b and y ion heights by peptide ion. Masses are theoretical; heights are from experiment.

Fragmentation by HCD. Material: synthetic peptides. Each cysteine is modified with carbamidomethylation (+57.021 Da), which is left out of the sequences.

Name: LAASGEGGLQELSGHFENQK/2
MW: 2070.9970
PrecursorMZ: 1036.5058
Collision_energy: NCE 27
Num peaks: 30
185.128 222 b2
256.166 111 b3
275.171 111 y2
389.214 555 y3
518.257 333 y4
529.262 333 b6
643.305 222 b8
665.325 555 y5
756.389 222 b9
772.379 222 y14²⁺
802.384 222 y6
836.900 222 y15²⁺
859.406 777 y7
865.411 444 y16²⁺
884.447 222 b10
908.927 777 y17²⁺
944.445 888 y18²⁺
946.438 999 y8
963.453 222 b19²⁺
979.964 222 y19²⁺
1013.490 333 b11
1059.522 666 y9
1126.574 222 b12
1188.564 555 y10
1316.623 444 y11
1407.686 222 b15
1429.707 111 y12
1486.729 222 y13
1543.750 555 y14
1683.797 111 b17

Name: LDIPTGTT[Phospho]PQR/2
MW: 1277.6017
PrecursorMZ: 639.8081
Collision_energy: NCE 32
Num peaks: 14
175.119 110 y1
229.118 420 b2
342.202 50 b3
400.230 549 y3
439.255 10 b4
469.211 999 y8²⁺
525.753 90 y9²⁺
581.244 30 y4
682.292 30 y5
698.372 50 b7
739.313 240 y6
840.361 230 y7
937.414 699 y8
1165.525 20 y10

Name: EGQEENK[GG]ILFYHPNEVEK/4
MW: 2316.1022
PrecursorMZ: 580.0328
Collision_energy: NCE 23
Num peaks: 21
147.113 10 y1
358.185 20 y6²⁺
425.884 60 y10³⁺
426.714 30 y7²⁺
463.578 20 y11³⁺
465.202 10 b7²⁺
508.246 90 y8²⁺
544.291 80 y12³⁺
567.274 10 b13³⁺
581.780 350 y9²⁺
625.320 40 y14³⁺
638.322 999 y10²⁺
668.334 50 y15³⁺
687.258 20 b6
694.864 360 y11²⁺
711.020 10 y16³⁺
715.362 70 y6
730.027 20 y17³⁺
852.421 30 y7
929.396 10 b7
1015.484 10 y8

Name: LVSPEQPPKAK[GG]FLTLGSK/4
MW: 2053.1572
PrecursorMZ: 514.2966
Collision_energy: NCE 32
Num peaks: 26
147.113 40 y1
213.160 190 b2
234.145 40 y2
291.166 110 y3
300.192 50 b3
404.250 70 y4
467.614 40 y12³⁺
504.298 30 y8²⁺
505.298 130 y5
526.287 20 b5
539.816 10 y9²⁺
585.665 200 y15³⁺
603.864 40 y10²⁺
614.676 60 y16³⁺
618.382 50 y6
652.390 200 y11²⁺
654.346 10 b6
700.917 999 y12²⁺
764.946 20 y13²⁺
765.451 90 y7
829.467 80 y14²⁺
877.994 40 y15²⁺
1007.588 20 y8
1078.625 30 y9
1303.773 20 y11
1400.826 20 y12

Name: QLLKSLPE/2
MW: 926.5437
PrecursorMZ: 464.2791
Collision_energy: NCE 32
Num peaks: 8
148.060 20 y1
242.150 40 b2
245.113 999 y2
355.234 20 b3
358.197 20 y3
573.324 60 y5
683.445 20 b6
686.408 70 y6

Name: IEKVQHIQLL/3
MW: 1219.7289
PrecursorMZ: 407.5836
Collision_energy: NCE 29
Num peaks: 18
132.102 689 y1
243.134 410 b2
245.186 180 y2
312.197 30 y5²⁺
368.211 250 b6²⁺
371.229 30 b3
424.753 250 b7²⁺
425.761 10 y7²⁺
470.297 40 b4
488.782 999 b8²⁺
545.324 190 b9²⁺
554.330 30 y9²⁺
598.356 30 b5
623.388 20 y5
735.415 320 b6
848.499 230 b7
850.515 20 y7
976.557 110 b8

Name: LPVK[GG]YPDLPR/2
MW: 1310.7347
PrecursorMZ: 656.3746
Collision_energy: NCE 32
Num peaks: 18
175.119 50 y1
211.144 220 b2
272.172 110 y2
310.213 60 b3
385.256 450 y3
500.283 50 y4
501.772 100 y7²⁺
551.306 100 y8²⁺
552.350 140 b4
597.336 749 y5
599.833 999 y9²⁺
715.414 120 b5
760.399 779 y6
927.493 80 b7
1002.537 609 y7
1040.578 20 b8
1101.605 370 y8
1198.658 110 y9

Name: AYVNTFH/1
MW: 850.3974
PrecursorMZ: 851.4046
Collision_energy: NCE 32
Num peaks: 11
156.077 999 y1
235.108 390 b2
303.145 549 y2
334.176 210 b3
404.193 260 y3
448.219 60 b4
518.236 270 y4
549.267 150 b5
617.304 160 y5
696.335 30 b6
780.367 40 y6

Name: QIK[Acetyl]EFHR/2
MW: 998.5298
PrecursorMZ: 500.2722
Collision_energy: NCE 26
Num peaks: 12
175.119 440 y1
242.150 210 b2
312.178 320 y2
379.701 410 y5²⁺
412.255 80 b3
436.243 140 y6²⁺
459.246 490 y3
541.298 10 b4
588.289 749 y4
758.394 999 y5
825.425 20 b6
871.478 90 y6

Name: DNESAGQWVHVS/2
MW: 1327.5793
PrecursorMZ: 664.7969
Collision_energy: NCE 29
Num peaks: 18
106.050 90 y1
205.118 70 y2
230.077 999 b2
342.177 839 y3
359.120 420 b3
441.246 240 y4
446.152 70 b4
517.189 50 b5
574.210 30 b6
627.325 380 y5
702.269 20 b7
755.383 80 y6
812.405 679 y7
883.442 410 y8
888.348 40 b8
970.474 519 y9
987.417 20 b9
1099.517 150 y10

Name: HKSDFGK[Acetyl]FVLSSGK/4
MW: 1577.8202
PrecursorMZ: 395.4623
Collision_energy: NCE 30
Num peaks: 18
147.113 270 y1
204.134 390 y2
234.614 20 b4²⁺
246.145 30 y5²⁺
266.161 110 b2
281.477 20 b7³⁺
291.166 460 y3
378.198 999 y4
421.711 899 b7²⁺
468.220 90 b4
491.282 849 y5
495.246 290 b8²⁺
544.780 50 b9²⁺
590.351 120 y6
615.289 80 b5
672.310 70 b6
842.416 270 b7
989.484 80 b8

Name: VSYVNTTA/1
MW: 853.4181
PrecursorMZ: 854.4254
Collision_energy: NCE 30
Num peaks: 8
187.108 86 b2
191.103 276 y2
292.150 138 y3
350.171 999 b3
406.193 121 y4
449.239 327 b4
563.282 172 b5
664.330 103 b6

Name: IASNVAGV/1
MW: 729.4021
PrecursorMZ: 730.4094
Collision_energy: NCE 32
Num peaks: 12
118.086 34 y1
175.108 68 y2
185.128 593 b2
246.145 135 y3
272.160 186 b3
345.213 85 y4
386.203 660 b4
459.256 34 y5
485.272 999 b5
546.288 51 y6
556.309 288 b6
613.330 85 b7

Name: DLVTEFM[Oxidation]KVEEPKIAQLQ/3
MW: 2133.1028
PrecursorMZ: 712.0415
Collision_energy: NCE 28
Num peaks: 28
147.076 999 y1
229.118 719 b2
260.160 330 y2
328.187 250 b3
388.219 20 y3
399.248 30 y7²⁺
429.234 80 b4
459.256 10 y4
490.742 10 b8²⁺
540.276 70 b9²⁺
558.277 20 b5
705.345 30 b6
715.390 40 y12²⁺
788.924 170 y13²⁺
797.488 170 y7
838.434 50 b14²⁺
853.445 110 y14²⁺
873.953 50 b15²⁺
903.969 460 y15²⁺
926.531 50 y8
937.982 130 b16²⁺
953.503 190 y16²⁺
994.524 80 b17²⁺
1055.573 60 y9
1079.544 70 b9
1154.642 20 y10
1208.587 40 b10
1337.629 70 b11